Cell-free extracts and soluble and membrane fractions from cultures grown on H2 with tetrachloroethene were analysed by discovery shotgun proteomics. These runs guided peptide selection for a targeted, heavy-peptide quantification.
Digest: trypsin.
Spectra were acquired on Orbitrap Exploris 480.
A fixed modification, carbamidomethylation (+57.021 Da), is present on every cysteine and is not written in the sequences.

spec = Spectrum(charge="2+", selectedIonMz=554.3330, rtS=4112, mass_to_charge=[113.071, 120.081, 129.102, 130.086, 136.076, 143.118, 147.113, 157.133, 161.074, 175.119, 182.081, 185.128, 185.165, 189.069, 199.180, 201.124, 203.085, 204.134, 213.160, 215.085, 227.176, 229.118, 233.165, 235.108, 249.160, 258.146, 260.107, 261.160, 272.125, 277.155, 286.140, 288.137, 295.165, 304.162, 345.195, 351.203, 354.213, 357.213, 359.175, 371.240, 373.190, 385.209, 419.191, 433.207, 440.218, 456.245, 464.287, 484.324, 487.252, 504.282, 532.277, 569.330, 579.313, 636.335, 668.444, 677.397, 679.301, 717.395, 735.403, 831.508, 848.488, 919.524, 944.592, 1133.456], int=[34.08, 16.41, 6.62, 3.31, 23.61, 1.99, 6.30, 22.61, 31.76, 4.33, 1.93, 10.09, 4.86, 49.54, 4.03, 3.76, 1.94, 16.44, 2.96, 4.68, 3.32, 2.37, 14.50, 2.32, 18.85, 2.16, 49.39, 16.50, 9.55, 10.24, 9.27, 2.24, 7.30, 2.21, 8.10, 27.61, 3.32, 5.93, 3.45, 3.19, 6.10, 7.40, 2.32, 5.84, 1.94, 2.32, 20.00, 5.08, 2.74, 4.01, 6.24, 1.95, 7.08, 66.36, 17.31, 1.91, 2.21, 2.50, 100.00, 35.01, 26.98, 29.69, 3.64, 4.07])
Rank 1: YLYLALPVR
Confidence in the match: 0.99
Alternatives: none in contention
Mods: none; Calculated mass: 1106.6488 Da; Mass error: +2.4 ppm; Explained intensity: 18%; Bond coverage: 6 of 8; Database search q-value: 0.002; Peptide ends: one end was not made by the enzyme; Order taken from the database: L4-A5, P7-V8
Fragment assignments:
m/z 136.076: immonium Y
m/z 175.119: y1
m/z 249.160: a2
m/z 277.155: b2
m/z 354.213: y3-NH3
m/z 371.240: y3
m/z 440.218: b3
m/z 464.287: y8-NH3²⁺
m/z 484.324: y4
m/z 668.444: y6
m/z 831.508: y7
m/z 944.592: y8